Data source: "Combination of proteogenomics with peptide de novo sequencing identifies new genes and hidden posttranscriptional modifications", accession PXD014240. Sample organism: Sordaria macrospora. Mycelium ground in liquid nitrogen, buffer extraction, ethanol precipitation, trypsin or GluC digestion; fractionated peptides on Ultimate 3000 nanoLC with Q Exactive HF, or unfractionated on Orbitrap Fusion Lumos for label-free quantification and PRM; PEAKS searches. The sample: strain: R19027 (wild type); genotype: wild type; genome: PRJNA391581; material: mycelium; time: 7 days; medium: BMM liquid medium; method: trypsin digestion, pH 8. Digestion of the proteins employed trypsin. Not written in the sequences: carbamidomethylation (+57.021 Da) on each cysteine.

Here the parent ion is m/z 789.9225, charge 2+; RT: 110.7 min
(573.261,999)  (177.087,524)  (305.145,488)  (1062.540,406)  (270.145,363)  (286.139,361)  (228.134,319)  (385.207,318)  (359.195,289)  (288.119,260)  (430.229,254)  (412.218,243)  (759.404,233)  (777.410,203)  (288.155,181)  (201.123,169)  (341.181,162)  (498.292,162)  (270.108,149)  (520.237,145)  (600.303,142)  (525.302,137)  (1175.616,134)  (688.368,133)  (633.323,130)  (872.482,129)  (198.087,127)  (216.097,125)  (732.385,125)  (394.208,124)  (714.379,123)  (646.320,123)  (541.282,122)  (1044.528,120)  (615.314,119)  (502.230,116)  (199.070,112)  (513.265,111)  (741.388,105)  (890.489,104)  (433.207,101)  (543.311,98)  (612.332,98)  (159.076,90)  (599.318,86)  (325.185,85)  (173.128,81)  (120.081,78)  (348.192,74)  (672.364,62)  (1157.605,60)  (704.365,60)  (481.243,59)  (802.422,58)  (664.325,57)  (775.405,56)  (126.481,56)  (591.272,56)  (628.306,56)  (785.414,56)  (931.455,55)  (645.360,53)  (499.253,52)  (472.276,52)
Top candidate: ISSLAASFIGDLVQSA
Conf.: 0.98
Molecular formula: C70H115N17O24
Calculated mass: 1577.8301 Da
Matched intensity: 48%
Backbone bonds with an ion: 10 of 15
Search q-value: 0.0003
From protein: Phosphoacetylglucosamine mutase (SMACR_05188, A0A8S8ZSI7)
Protein positions: 312-327
Precursor neutral mass: 1577.830 Da
Cleavage: one end was not made by the enzyme
Explained peaks:
(573.261,999)(none)  (177.087,524)(y(2))  (305.145,488)(y(3))  (1062.540,406)(b(11))  (270.145,363)(b(3)-H2O)  (286.139,361)(internal IGD)  (228.134,319)(none)  (385.207,318)(internal GDLV)  (359.195,289)(none)  (288.119,260)(y(3)-NH3)  (430.229,254)(none)  (412.218,243)(none)  (759.404,233)(b(8)-H2O)  (777.410,203)(b(8))  (288.155,181)(b(3))  (201.123,169)(b(2))  (341.181,162)(none)  (498.292,162)(none)  (270.108,149)(none)  (520.237,145)(none)  (600.303,142)(none)  (525.302,137)(b(6)-H2O)  (1175.616,134)(b(12))  (688.368,133)(none)  (633.323,130)(none)  (872.482,129)(b(9)-H2O)  (198.087,127)(none)  (216.097,125)(none)  (732.385,125)(none)  (394.208,124)(none)  (714.379,123)(none)  (646.320,123)(none)  (541.282,122)(none)  (1044.528,120)(b(11)-H2O)  (615.314,119)(none)  (502.230,116)(none)  (199.070,112)(none)  (513.265,111)(none)  (741.388,105)(none)  (890.489,104)(b(9))  (433.207,101)(internal FIGD)  (543.311,98)(b(6))  (612.332,98)(b(7)-H2O)  (159.076,90)(y(2)-H2O)  (599.318,86)(none)  (325.185,85)(none)  (173.128,81)(a(2))  (120.081,78)(imm(F))  (348.192,74)(internal SFI)  (672.364,62)(none)  (1157.605,60)(b(12)-H2O)  (704.365,60)(none)  (481.243,59)(none)  (802.422,58)(y(8))  (664.325,57)(none)  (775.405,56)(none)  (126.481,56)(none)  (591.272,56)(none)  (628.306,56)(none)  (785.414,56)(y(8)-NH3)  (931.455,55)(none)  (645.360,53)(none)  (499.253,52)(none)  (472.276,52)(b(5))